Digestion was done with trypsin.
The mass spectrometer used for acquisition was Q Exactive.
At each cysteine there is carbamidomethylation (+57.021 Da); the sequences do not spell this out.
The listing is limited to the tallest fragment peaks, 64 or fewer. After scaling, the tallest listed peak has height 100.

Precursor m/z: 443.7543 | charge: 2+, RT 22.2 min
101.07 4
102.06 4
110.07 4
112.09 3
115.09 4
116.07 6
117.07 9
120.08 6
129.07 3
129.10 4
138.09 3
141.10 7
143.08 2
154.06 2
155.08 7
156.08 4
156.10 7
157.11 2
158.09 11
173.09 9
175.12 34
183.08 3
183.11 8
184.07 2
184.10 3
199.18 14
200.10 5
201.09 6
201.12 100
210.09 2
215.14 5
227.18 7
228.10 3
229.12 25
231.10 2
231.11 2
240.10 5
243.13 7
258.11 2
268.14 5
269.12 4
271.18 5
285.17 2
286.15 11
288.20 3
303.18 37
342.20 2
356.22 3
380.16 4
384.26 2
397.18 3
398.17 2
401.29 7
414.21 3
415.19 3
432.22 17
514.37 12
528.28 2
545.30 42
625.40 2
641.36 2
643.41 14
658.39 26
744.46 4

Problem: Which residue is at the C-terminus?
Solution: The residue is arginine (R).

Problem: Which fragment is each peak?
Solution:
ion	m/z
y1+	175.12
y2+	303.18
y3+	432.22
y4+	545.30
y5+	658.39
b2+	229.12
b3+	342.20
y1-H2O+	157.11
y1-NH3+	158.09
y2-H2O+	285.17
y2-NH3+	286.15
y3-H2O+	414.21
y3-NH3+	415.19
y4-NH3+	528.28
y5-NH3+	641.36
a2+	201.12
int(LI-CO)	199.18
int(IE-CO)	215.14
int(LI)	227.18
int(EQ-H2O)	240.10
int(IE)	243.13
int(EQ)	258.11
int(IIE)	356.22
Imm-Q	101.07
Imm-E	102.06
Imm-R-NH3	112.09

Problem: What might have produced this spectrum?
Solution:
- DLIIEQR (high)

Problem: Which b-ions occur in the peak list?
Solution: b2 and b3.

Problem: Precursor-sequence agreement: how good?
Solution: Calc. m/z 443.7533, error +2.3 ppm.

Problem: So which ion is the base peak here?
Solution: You are looking at a2+ at m/z 201.12, which corresponds to the first 2 residues (DL), charge 1+, minus CO.